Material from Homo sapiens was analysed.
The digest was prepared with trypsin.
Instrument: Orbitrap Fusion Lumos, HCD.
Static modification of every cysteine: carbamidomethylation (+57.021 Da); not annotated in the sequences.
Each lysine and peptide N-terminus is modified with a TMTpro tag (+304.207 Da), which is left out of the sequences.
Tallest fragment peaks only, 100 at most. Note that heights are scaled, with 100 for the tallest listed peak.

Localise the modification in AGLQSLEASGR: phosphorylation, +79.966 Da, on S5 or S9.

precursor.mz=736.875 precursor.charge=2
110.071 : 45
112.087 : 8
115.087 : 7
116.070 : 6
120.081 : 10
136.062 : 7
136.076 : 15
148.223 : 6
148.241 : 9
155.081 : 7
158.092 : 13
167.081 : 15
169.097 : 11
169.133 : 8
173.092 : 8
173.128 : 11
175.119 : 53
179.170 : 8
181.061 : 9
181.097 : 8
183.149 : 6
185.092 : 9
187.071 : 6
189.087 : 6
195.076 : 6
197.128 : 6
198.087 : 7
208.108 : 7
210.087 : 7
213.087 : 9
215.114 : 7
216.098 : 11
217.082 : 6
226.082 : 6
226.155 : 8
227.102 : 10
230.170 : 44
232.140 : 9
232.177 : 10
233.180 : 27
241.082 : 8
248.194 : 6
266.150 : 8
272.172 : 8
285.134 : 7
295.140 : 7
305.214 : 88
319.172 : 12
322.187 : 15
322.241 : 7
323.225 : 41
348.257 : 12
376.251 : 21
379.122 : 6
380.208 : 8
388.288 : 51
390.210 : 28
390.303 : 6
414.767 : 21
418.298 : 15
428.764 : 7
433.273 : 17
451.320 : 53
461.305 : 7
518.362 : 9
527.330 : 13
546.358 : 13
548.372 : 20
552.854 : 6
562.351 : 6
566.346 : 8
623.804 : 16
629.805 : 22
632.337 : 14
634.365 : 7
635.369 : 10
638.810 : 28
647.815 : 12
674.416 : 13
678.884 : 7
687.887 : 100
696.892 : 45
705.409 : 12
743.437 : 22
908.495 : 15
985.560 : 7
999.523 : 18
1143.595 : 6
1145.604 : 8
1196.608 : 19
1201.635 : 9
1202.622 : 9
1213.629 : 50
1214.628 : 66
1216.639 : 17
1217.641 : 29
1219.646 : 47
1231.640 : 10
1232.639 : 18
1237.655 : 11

For y(3) at 319.172, y(4) at 390.210 and y(6) at 632.337, S5 gives a match and placement on S9 gives none. Site = S5; peptide = AGLQS(ph)LEASGR.

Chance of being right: 0.99
Interpreted peaks: 175.119 [y(1)], 232.140 [y(2)], 319.172 [y(3)], 390.210 [y(4)], 632.337 [y(6)], 376.251 [b(1)], 433.273 [b(2)], 546.358 [b(3)], 674.416 [b(4)], 158.092 [y(1)-NH3], 215.114 [y(2)-NH3], 999.523 [y(10)-H3PO4], 743.437 [b(5)-H3PO4], 985.560 [b(7)-H3PO4], 348.257 [a(1)], 518.362 [a(3)], 687.887 [precursor-H3PO4(2+)], 198.087 [internal-ASG-H2O], 216.098 [internal-ASG], 112.087 [imm. R-NH3], 305.214 [intact tag]